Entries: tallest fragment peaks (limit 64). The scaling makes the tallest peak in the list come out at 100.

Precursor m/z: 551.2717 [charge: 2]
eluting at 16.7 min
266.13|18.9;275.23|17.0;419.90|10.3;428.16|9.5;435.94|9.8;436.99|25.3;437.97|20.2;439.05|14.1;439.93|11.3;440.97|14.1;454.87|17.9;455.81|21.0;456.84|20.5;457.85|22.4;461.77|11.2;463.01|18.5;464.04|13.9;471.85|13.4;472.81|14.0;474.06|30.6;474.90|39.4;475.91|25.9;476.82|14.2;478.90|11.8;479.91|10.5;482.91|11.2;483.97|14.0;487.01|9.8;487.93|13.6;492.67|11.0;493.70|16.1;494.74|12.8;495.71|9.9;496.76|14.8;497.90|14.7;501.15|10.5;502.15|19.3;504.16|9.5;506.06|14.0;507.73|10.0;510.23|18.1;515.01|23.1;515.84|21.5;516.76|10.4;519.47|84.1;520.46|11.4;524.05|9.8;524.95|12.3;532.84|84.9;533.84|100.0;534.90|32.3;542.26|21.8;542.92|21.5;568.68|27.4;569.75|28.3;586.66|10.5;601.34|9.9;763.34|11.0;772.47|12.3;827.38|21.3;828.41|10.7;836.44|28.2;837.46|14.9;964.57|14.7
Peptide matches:
* HQTM(ox)SPEKK (probable, 90%)
PTMs: oxidation on M4 | Chemical formula: C45H76N14O16S | Share of listed intensity explained: 14% | Backbone bonds with an ion: 4 of 8 | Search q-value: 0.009
Annotation:
mz,ion
836.44,y(7)
542.26,precursor-H2O++
827.38,b(7)
266.13,b(2)
275.23,y(2)
837.46,y(7) 13C
964.57,y(8)
482.91,y(8)++
828.41,b(7) 13C
501.15,y(4)
601.34,b(5)

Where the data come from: Conditions of this sample: organism: enrichment culture (Acetobacterium wieringae and Comamonas sp.); material: cells; medium: H2/bicarbonate minimal medium; treatment: isoprene; time: 10 days. Digested with trypsin. Mass spectrometer Orbitrap Fusion Lumos, fragmentation HCD. Fragment masses are of low resolution, good to about 0.5 m/z.